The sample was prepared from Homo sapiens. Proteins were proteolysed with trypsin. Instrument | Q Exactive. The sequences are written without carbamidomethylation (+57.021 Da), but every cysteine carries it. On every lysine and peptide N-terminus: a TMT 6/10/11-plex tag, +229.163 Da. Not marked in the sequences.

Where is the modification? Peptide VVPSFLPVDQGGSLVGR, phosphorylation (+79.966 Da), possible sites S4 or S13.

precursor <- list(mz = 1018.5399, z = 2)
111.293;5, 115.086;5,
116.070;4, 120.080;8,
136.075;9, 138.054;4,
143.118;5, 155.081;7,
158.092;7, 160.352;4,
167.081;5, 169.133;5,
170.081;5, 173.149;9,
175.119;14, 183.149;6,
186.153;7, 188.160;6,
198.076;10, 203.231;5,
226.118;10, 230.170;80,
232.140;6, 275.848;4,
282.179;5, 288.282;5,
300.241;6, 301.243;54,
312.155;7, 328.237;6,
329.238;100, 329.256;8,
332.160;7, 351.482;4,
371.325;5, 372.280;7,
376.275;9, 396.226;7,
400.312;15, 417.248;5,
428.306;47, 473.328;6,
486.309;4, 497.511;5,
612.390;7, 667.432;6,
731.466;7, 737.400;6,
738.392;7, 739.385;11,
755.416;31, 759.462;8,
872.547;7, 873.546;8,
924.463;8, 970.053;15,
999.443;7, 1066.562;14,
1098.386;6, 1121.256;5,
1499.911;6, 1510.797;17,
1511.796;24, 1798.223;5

The modified site is S13, giving VVPSFLPVDQGGS[Phospho]LVGR. The ion evidence from b4 at 612.390, b5 at 759.462 and b6 at 872.547 matches a modified S13 and not a modification on S4.

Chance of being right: 99%
Peak labels: 120.080 -> immonium F; 158.092 -> y1-NH3; 175.119 -> y1; 230.170 -> cleaved tag; 232.140 -> y2; 301.243 -> a1; 312.155 -> int PVD; 329.238 -> b1; 332.160 -> int PSF; 400.312 -> a2; 428.306 -> b2; 612.390 -> b4; 731.466 -> a5; 755.416 -> y8-H3PO4; 759.462 -> b5; 872.547 -> b6; 873.546 -> b6 iso1; 1066.562 -> y11-H3PO4; 1510.797 -> y15-H3PO4; 1511.796 -> y15-H3PO4 iso1